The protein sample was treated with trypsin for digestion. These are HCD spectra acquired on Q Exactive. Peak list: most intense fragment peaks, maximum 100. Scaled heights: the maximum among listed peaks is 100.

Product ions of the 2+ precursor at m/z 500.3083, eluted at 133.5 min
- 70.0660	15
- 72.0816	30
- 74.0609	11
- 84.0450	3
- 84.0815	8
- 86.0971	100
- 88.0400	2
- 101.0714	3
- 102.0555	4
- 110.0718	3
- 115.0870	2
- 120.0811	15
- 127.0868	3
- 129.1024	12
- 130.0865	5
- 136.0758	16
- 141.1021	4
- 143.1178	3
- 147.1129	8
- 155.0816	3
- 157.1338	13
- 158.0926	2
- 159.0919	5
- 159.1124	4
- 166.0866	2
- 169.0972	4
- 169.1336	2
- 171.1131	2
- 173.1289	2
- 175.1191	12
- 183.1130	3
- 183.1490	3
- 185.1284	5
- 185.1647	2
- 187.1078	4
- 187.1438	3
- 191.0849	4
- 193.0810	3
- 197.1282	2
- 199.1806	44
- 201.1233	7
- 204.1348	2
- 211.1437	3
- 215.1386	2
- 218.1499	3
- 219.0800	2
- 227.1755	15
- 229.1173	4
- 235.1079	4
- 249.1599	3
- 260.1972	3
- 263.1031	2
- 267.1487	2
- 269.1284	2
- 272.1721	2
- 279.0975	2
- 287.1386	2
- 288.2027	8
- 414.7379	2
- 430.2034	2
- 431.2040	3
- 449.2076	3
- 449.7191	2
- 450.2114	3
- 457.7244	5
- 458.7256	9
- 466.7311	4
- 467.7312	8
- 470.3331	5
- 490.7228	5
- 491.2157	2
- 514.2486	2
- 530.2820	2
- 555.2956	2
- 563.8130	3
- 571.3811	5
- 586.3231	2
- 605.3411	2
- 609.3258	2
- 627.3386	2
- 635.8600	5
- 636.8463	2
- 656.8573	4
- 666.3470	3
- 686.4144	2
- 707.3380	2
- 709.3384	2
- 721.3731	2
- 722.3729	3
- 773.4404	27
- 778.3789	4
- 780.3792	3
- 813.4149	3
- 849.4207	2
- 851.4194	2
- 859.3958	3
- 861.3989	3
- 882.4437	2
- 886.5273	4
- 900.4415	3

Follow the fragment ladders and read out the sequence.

The uncharged mass of the precursor at m/z 500.3083 (2+) is 998.602 Da.

From a start of water plus a proton (19.018), the y ions read from the C-terminal end:
y1 147.1129: +128.0951 = K
y2 260.1972: +113.0843 = L/I
y4 470.3331: +210.1359 = tentatively L/I + P, order unknown
y5 571.3811: +101.0480 = T
y6 686.4144: +115.0333 = D
y7 773.4404: +87.0260 = S
y8 886.5273: +113.0869 = L/I
Remaining mass between the last y ion and MH+: 113.08 = L/I

b fragments, read from the N-terminus, starting with one proton (1.007):
b2 227.1755: +226.1682 = perhaps L/I + L/I
b? 530.2820: +303.1065 = a stretch that the mass alone does not identify
b? 627.3386: +97.0566 = P
Remaining mass between the last b ion and MH+ - H2O: 354.26 = a stretch that the mass alone does not identify

Given the precursor mass, the b ion at 627.3386 and the y ion at 260.1972 break bonds that are 113.08 apart: L/I

Peptide matched to the spectrum: LLSDTPLLK, computed mass 998.601 Da. Note that the steps do not separate L from I.

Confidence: confident
Interpreted peaks: 70.0660 is imm(P), 74.0609 is imm(T), 84.0815 is imm(K-NH3), 86.0971 is imm(L/I), 88.0400 is imm(D), 129.1024 is y_1-H2O, 130.0865 is y_1-NH3, 147.1129 is y_1, 173.1289 is int. LS-CO, 183.1130 is int. LS-H2O, 183.1490 is int. PL-CO, 199.1806 is a_2, 201.1233 is int. LS, 211.1437 is int. PL, 227.1755 is b_2, 260.1972 is y_2, 470.3331 is y_4, 530.2820 is b_5, 571.3811 is y_5, 609.3258 is b_6-H2O, 627.3386 is b_6, 686.4144 is y_6, 773.4404 is y_7, 886.5273 is y_8